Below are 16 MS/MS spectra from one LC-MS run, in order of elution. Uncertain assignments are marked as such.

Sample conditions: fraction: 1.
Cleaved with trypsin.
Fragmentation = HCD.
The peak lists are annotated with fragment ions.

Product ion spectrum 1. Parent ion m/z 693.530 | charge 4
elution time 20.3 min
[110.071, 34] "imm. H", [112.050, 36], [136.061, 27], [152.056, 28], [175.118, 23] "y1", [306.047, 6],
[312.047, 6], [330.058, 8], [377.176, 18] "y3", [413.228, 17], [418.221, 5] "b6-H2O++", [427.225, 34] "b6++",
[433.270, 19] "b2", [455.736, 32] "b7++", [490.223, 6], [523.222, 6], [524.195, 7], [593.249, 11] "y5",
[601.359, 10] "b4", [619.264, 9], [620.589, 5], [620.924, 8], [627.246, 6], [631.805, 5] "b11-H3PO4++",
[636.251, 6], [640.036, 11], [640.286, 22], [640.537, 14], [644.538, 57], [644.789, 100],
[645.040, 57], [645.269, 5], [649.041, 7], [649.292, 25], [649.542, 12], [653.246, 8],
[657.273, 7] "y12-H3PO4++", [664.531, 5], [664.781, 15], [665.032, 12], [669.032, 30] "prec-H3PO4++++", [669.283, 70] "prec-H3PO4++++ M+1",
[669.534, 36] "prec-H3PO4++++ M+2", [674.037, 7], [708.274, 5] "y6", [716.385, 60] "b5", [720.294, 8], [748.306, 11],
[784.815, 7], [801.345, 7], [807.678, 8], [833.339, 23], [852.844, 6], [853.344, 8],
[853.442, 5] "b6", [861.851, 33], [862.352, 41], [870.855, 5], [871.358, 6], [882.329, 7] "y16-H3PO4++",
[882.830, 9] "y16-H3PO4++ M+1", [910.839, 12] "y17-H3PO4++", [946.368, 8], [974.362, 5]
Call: [TMTpro]-GAPADHGPEGS[Phospho]GGERHS[Phospho]DTDSDR
Assignment confidence: 0.85
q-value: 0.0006 | Precursor neutral mass: 2770.091 Da

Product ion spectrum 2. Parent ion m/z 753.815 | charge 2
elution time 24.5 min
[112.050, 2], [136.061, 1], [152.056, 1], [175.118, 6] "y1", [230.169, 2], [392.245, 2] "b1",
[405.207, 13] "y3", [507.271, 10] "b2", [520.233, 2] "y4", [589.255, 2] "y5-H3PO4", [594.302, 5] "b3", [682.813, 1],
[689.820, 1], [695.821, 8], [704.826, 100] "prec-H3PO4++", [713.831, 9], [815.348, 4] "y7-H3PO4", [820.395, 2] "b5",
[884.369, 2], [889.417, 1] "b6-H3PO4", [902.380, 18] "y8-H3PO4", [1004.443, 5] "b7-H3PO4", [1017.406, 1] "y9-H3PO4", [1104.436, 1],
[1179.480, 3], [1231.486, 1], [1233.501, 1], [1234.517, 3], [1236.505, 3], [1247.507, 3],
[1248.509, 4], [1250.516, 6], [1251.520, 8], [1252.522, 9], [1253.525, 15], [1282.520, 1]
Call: [TMTpro]-SDSPES[Phospho]DTER
Assignment confidence: 0.99
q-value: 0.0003 | Precursor neutral mass: 1505.615 Da

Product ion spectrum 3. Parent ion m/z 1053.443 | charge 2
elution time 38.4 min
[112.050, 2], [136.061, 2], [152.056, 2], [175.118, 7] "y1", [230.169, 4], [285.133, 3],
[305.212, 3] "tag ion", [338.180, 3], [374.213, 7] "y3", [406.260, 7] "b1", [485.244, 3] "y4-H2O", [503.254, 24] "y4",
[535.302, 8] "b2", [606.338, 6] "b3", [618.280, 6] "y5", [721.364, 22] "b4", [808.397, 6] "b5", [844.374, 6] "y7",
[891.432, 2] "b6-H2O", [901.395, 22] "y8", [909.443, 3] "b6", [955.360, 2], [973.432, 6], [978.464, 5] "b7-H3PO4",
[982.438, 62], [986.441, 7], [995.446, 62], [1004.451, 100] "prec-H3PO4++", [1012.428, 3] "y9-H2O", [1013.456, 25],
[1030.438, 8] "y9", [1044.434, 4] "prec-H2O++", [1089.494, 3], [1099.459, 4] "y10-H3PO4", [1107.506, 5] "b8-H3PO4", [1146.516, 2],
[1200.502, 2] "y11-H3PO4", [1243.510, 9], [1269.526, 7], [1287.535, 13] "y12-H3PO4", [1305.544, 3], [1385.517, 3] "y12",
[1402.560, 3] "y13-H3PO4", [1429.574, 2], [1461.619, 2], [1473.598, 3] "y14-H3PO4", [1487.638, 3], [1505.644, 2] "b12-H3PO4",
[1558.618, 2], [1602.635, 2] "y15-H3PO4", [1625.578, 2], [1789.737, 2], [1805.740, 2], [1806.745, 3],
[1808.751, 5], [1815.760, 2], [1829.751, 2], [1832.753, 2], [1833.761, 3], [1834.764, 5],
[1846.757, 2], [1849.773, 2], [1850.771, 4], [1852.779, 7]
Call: [TMTpro]-TEADSTS[Phospho]EGPEDEAQR
Assignment confidence: 0.99
Precursor neutral mass: 2104.871 Da

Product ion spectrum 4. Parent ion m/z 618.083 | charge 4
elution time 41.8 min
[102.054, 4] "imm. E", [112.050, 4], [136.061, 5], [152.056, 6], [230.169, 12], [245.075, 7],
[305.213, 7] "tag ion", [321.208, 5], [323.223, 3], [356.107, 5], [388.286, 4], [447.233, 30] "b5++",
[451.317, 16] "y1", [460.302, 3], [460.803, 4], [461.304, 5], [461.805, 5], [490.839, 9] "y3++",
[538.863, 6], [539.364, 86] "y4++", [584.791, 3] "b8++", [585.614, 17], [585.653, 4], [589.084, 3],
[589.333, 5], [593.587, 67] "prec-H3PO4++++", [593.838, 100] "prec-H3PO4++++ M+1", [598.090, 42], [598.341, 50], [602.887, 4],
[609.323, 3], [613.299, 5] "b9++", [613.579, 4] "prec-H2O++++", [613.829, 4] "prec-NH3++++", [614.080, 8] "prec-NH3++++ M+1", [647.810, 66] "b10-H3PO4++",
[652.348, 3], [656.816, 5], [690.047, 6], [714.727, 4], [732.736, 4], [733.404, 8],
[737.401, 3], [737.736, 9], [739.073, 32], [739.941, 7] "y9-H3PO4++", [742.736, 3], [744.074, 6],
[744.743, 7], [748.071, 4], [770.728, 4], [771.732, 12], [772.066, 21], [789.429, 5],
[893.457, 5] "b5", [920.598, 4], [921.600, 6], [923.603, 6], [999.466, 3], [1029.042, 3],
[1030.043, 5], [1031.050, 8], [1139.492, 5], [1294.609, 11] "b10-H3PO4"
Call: [TMTpro]-RTSEDTSSGS[Phospho]PPK[TMTpro]K[TMTpro]
Assignment confidence: 0.90
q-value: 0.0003 | Precursor neutral mass: 2468.303 Da

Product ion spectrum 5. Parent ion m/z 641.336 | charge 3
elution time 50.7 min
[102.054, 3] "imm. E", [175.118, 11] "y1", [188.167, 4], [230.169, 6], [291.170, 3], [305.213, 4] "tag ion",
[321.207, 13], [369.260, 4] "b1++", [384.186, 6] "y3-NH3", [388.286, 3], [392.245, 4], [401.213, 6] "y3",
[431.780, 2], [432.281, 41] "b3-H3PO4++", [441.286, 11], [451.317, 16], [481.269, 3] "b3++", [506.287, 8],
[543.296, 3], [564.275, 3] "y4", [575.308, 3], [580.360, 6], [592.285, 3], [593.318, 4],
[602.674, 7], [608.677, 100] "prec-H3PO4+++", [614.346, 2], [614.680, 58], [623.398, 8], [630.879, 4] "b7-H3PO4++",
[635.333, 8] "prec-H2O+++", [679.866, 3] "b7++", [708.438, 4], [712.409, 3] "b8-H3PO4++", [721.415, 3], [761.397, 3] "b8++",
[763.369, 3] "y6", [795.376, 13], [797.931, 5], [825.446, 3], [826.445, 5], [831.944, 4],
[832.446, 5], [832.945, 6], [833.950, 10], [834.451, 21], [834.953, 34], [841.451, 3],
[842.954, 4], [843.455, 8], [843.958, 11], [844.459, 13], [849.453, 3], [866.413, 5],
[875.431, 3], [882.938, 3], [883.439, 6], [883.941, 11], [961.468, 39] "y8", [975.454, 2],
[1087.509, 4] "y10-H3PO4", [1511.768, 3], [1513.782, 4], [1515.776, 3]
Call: [TMTpro]-K[TMTpro]GS[Phospho]PTQAYPER
Assignment confidence: 0.99
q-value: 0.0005 | Precursor neutral mass: 1920.986 Da

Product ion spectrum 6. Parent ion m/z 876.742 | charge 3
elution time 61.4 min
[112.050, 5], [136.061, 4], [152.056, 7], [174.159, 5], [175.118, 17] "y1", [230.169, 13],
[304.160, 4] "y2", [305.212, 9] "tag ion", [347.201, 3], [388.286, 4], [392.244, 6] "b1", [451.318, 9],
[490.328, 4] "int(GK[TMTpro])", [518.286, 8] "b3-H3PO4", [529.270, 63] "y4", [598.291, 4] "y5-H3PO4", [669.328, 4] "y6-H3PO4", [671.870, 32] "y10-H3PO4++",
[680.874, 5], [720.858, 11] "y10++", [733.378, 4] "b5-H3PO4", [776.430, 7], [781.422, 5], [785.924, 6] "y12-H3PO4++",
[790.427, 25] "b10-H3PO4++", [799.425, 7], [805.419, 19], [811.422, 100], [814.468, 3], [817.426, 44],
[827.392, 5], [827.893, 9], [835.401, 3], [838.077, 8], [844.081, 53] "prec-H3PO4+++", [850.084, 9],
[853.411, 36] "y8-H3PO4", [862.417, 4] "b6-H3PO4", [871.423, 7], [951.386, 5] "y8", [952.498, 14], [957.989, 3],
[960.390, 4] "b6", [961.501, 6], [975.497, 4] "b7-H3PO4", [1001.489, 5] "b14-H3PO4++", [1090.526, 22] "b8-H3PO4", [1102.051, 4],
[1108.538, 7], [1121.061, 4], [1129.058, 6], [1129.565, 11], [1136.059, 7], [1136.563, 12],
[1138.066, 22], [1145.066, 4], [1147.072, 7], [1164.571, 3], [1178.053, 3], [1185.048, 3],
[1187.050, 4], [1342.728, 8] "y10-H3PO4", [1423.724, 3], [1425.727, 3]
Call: [TMTpro]-SGS[Phospho]SQELDGK[TMTpro]PSAS[Phospho]PQER
Assignment confidence: 0.90
Also possible: [TMTpro]-SGSS[Phospho]QELDGK[TMTpro]PSAS[Phospho]PQER (0.05)
The fragments leave the site open.
Precursor neutral mass: 2627.204 Da

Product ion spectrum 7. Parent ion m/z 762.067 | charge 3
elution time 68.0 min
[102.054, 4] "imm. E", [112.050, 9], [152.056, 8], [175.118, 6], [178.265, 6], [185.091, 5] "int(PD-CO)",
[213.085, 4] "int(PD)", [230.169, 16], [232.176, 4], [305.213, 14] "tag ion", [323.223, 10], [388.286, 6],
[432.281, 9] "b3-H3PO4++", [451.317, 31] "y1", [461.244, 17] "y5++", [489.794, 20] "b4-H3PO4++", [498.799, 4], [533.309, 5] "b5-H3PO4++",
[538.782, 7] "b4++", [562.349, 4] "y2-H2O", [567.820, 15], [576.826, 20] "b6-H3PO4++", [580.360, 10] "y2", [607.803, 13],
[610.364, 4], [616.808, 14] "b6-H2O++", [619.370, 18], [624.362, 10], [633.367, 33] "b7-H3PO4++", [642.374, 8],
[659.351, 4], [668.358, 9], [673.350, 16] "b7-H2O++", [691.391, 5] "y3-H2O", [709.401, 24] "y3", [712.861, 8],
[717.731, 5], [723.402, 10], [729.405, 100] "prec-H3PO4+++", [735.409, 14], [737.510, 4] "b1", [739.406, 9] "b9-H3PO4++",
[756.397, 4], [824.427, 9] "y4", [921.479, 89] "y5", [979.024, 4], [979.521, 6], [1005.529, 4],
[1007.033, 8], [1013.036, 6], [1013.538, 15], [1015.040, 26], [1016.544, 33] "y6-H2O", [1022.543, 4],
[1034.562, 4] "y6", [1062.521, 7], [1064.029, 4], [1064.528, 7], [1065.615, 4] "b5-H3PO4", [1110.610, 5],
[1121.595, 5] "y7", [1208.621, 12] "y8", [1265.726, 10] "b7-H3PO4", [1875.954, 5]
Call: [TMTpro]-K[TMTpro]GS[Phospho]DSSIPDEEK[TMTpro]
Assignment confidence: 0.98
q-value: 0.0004 | Precursor neutral mass: 2283.179 Da

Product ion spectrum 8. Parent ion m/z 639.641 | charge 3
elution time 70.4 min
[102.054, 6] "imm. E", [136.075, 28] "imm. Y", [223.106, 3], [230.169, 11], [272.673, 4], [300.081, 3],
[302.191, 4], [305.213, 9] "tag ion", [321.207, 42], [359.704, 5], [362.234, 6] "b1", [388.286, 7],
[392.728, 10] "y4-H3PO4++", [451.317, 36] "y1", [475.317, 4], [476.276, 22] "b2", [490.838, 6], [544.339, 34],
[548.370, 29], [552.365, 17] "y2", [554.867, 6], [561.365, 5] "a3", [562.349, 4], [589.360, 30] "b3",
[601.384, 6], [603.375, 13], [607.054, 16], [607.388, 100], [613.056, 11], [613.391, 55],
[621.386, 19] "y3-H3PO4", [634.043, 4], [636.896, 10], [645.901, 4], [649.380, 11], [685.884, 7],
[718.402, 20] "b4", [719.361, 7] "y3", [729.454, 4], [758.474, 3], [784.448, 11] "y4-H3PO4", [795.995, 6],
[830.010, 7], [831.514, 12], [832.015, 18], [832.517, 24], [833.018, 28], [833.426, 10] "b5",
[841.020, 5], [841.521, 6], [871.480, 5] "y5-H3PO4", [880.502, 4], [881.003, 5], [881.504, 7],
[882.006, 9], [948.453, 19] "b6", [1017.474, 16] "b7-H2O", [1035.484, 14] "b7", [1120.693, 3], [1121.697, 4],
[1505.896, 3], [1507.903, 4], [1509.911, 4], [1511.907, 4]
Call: [TMTpro]-GNLEDDSYS[Phospho]TK[TMTpro]
Assignment confidence: 0.99
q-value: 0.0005 | Precursor neutral mass: 1915.901 Da

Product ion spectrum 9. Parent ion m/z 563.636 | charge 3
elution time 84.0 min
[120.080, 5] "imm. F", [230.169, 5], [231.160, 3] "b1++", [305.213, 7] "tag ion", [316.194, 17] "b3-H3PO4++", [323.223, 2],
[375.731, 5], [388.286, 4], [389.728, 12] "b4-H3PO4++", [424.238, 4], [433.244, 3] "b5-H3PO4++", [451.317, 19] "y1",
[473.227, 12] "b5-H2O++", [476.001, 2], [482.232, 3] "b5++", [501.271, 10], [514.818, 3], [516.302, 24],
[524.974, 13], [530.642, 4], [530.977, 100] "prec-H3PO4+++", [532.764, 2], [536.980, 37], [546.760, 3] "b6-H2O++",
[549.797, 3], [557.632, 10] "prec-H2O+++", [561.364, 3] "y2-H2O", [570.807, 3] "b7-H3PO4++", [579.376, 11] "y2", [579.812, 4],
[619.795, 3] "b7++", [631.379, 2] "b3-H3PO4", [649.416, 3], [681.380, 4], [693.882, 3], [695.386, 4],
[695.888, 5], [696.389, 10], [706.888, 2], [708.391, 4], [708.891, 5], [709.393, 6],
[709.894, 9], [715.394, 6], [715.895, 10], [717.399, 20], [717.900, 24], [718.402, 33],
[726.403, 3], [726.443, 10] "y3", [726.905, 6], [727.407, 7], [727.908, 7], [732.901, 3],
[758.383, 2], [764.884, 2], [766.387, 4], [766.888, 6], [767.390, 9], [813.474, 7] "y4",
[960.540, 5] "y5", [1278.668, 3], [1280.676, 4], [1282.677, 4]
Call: [TMTpro]-RTS[Phospho]FSFQK[TMTpro]
Assignment confidence: 0.80
Also possible: [TMTpro]-RT[Phospho]SFSFQK[TMTpro] (0.15)
The fragments leave the site open.
Precursor neutral mass: 1687.886 Da

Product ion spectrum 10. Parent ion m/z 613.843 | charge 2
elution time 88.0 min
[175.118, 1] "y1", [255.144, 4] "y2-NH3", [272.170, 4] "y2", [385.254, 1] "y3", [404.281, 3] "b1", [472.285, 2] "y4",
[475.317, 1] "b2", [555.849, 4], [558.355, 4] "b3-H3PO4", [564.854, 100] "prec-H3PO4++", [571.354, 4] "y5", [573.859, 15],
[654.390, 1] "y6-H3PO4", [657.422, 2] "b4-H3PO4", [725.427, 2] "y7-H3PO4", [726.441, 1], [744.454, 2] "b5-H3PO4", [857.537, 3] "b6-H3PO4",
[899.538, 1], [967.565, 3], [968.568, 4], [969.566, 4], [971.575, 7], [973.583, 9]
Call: [TMTpro]-VAT[Phospho]VSLPR
Assignment confidence: 0.99
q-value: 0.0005 | Precursor neutral mass: 1225.671 Da

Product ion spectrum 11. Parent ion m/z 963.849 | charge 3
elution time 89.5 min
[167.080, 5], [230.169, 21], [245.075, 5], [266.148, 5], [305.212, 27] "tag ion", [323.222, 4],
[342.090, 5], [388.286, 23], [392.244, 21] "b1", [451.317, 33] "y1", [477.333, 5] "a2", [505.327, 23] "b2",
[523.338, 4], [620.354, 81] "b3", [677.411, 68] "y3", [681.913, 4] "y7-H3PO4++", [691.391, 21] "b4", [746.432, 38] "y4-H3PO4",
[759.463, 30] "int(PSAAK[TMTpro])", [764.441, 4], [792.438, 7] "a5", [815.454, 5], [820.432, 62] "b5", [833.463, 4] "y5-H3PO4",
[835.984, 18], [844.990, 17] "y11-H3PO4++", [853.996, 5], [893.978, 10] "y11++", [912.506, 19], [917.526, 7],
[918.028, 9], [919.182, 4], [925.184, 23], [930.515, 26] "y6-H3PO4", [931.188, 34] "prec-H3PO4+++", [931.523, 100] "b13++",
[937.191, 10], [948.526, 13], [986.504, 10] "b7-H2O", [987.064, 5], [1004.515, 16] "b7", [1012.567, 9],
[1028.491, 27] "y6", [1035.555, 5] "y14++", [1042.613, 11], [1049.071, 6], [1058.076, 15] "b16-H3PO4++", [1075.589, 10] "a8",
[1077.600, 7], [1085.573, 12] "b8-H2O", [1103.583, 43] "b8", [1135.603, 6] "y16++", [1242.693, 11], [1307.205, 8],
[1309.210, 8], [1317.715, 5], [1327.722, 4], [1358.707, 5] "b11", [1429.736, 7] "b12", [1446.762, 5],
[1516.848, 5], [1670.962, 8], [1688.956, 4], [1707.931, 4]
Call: [TMTpro]-SLDAEPSVPSAAK[TMTpro]PSS[Phospho]PEK[TMTpro]
Assignment confidence: 0.90
Also possible: [TMTpro]-SLDAEPSVPSAAK[TMTpro]PS[Phospho]SPEK[TMTpro] (0.10)
The fragments leave the site open.
Precursor neutral mass: 2888.525 Da

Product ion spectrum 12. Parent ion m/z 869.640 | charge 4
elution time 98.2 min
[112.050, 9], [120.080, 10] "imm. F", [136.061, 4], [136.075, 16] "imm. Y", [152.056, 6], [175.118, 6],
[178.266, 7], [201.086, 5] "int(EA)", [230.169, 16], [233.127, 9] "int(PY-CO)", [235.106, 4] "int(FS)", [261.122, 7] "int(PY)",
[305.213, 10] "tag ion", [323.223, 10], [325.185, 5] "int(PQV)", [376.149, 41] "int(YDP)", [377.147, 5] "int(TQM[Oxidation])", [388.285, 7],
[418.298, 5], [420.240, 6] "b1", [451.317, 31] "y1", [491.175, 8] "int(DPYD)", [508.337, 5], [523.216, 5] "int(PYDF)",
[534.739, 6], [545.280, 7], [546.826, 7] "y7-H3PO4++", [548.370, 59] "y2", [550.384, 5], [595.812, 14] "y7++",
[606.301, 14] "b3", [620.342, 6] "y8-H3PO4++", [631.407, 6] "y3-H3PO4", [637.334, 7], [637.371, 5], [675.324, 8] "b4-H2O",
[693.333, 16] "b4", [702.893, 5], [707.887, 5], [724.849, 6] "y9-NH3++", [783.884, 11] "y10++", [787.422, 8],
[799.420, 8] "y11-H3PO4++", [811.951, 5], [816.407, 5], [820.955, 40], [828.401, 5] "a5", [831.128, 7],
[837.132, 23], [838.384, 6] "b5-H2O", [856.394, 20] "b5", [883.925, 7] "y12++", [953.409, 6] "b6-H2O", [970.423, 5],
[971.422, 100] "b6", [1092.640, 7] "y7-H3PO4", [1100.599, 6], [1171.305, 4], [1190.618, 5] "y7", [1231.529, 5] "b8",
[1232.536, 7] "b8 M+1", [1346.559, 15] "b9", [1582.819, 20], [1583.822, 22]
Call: [TMTpro]-DGESYDPYDFSEAETQM[Oxidation]PQVHT[Phospho]PK[TMTpro]
Assignment confidence: 0.98
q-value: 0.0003 | Precursor neutral mass: 3474.531 Da

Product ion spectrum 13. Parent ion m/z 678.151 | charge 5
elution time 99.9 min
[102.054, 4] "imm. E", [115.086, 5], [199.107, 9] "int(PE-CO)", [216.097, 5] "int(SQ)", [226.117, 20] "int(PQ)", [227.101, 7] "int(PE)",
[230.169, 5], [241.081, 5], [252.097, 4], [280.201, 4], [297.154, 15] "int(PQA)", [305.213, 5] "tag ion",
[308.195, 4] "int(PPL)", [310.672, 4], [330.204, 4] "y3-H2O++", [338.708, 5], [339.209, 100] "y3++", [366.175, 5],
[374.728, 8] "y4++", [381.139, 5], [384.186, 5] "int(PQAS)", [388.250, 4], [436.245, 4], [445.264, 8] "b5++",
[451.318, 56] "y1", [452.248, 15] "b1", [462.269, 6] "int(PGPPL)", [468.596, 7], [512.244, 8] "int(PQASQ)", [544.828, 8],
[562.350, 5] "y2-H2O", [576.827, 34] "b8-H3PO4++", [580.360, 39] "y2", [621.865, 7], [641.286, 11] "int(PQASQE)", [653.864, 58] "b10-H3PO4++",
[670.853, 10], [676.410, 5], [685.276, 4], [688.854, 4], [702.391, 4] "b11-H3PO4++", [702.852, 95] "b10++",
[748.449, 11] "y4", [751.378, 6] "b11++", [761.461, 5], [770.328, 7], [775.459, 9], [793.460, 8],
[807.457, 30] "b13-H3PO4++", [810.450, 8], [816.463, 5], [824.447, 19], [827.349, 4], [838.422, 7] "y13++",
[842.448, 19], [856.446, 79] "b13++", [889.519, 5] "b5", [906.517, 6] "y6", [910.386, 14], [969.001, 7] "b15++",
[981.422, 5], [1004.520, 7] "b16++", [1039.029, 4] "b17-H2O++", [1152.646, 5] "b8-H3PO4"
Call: [TMTpro]-M[Oxidation]PALRPPS[Phospho]PGPPLPQASQEEGTAPEK[TMTpro]
Assignment confidence: 0.95
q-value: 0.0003 | Precursor neutral mass: 3385.719 Da

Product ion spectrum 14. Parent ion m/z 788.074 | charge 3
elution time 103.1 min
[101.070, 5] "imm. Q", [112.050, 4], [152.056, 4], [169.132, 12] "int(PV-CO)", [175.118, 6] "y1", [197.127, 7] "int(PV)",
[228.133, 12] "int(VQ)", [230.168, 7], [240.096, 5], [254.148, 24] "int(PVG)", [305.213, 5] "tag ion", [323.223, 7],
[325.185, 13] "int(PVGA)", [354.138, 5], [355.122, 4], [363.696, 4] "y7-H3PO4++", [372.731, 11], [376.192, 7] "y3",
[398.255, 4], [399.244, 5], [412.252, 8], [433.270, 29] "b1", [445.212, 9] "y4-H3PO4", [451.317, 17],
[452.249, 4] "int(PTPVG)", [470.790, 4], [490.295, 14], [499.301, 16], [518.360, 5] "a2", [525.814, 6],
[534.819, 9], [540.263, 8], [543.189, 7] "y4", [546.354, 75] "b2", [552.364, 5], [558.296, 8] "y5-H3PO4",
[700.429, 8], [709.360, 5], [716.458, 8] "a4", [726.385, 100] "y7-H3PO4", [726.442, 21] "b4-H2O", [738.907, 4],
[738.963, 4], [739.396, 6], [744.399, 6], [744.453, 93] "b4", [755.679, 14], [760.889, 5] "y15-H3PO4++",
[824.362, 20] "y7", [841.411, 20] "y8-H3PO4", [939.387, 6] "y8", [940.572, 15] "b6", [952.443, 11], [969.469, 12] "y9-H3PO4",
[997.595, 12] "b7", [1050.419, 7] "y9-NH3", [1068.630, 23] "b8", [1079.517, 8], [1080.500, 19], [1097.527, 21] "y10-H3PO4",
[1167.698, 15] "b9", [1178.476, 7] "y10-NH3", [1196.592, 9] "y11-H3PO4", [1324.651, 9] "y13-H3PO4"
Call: [TMTpro]-QLPTPVGAVQQDPALS[Phospho]SNR
Assignment confidence: 0.95
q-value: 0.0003 | Precursor neutral mass: 2361.200 Da

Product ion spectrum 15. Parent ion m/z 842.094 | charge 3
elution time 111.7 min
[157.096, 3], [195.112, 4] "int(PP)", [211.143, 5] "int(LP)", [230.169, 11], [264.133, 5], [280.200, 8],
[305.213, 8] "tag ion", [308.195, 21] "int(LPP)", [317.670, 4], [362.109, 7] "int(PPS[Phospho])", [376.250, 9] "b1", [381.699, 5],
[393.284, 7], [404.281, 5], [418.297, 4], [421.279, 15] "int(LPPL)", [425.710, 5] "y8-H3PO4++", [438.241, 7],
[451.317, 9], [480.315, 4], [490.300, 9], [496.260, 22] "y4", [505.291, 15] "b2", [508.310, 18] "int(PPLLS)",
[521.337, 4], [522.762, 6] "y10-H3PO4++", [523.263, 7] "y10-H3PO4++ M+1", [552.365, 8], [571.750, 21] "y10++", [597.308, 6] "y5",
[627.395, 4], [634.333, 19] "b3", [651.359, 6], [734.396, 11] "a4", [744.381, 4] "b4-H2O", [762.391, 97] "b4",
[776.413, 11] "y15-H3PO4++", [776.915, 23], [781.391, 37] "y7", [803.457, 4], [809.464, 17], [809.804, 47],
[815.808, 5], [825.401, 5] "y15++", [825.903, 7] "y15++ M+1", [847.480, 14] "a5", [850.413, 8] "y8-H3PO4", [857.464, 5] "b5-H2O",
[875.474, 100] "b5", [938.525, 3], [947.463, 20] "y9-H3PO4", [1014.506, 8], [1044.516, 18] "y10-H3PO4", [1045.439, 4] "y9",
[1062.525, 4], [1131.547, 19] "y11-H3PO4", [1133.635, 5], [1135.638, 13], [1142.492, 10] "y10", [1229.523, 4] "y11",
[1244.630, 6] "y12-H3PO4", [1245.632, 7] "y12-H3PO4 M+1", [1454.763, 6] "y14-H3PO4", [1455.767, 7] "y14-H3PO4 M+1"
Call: [TMTpro]-AEEQLPPLLSPPS[Phospho]PSTPHSR
Assignment confidence: 0.99
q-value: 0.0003 | Precursor neutral mass: 2523.260 Da

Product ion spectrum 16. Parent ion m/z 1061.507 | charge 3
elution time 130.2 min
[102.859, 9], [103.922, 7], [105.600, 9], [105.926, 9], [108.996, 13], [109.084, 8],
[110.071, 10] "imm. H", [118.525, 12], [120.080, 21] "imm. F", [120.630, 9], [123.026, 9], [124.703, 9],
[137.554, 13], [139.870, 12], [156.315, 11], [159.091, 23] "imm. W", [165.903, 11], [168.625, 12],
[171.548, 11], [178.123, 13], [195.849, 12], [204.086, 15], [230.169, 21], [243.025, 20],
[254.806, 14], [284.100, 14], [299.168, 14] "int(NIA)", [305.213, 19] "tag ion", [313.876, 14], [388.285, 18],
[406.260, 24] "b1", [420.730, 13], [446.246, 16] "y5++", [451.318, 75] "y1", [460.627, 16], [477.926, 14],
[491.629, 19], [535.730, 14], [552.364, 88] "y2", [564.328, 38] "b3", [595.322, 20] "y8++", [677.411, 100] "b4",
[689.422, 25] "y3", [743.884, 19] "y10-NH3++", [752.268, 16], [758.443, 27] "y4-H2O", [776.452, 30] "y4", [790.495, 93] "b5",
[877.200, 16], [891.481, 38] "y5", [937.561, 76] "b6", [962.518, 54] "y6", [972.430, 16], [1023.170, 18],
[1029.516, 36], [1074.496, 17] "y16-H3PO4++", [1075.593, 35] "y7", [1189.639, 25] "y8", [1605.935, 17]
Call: [TMTpro]-TSALLFSS[Phospho]DEEDQWNIADSHTK[TMTpro]
Assignment confidence: 0.65
Also possible: [TMTpro]-TSALLFS[Phospho]SDEEDQWNIADSHTK[TMTpro] (0.30)
The fragments leave the site open.
Precursor neutral mass: 3181.499 Da